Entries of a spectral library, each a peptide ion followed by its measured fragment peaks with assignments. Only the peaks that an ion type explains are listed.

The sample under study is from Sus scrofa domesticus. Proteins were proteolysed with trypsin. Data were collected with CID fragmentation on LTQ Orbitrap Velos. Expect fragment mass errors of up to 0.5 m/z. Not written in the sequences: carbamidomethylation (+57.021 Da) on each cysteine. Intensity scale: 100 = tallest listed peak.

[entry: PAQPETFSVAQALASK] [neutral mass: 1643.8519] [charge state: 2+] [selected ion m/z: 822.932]
peak_mz,height,Annotation
269.23,5,a3
297.25,19,b3
489.26,9,y5
617.52,9,y6
624.37,5,b6
675.35,9,y13++
688.37,19,y7
729.84,23,y14-H2O++
787.41,13,y8
788.46,7,y8 isotope
874.57,32,y9
875.58,5,y9 isotope
939.34,5,b9-H2O
1021.50,25,y10
1122.65,15,y11
1330.74,10,y13-H2O
1348.73,100,y13
1349.77,43,y13 isotope
//
Probability correct: 99%

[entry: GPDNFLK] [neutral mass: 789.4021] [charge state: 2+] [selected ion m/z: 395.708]
peak_mz,height,Annotation
127.16,18,a2
129.17,12,y1-H2O
130.23,20,y1-NH3
147.16,44,y1
155.03,20,b2
243.37,5,y2-NH3
252.21,5,b3-H2O
260.36,15,y2
270.28,18,b3
367.31,74,y6++
407.49,6,y3
521.51,30,y4
627.42,29,b6-NH3
636.41,100,y5
637.43,34,y5 isotope
644.41,5,b6
//
Probability correct: 99%

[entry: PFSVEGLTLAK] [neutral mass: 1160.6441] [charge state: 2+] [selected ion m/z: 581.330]
peak_mz,height,Annotation
217.19,44,a2
245.10,57,b2
314.24,12,b3-H2O or y3-NH3
332.34,17,b3
413.34,22,b4-H2O
432.41,9,y4
602.37,43,y6
603.48,10,y6 isotope
730.46,8,b7
731.55,41,y7
732.50,12,y7 isotope
830.53,27,y8
917.55,100,y9
918.61,37,y9 isotope
926.66,8,b9-H2O
1015.55,9,b10
1047.71,7,y10-NH3
1064.70,8,y10
1065.65,7,y10 isotope
//
Probability correct: 99%

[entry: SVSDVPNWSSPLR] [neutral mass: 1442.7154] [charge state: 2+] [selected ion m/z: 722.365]
peak_mz,height,Annotation
371.25,12,b4-H2O
372.31,4,b4-H2O isotope
385.35,4,y3
389.25,4,b4
460.30,3,a5
470.28,18,b5-H2O
472.34,9,y4
478.85,10,y8++
488.21,12,b5
559.31,12,y5
629.48,16,y11++
868.41,5,b8-NH3
885.55,5,b8
956.51,100,y8
957.52,24,y8 isotope
972.58,4,b9
1257.63,9,y11
//
Probability correct: 99%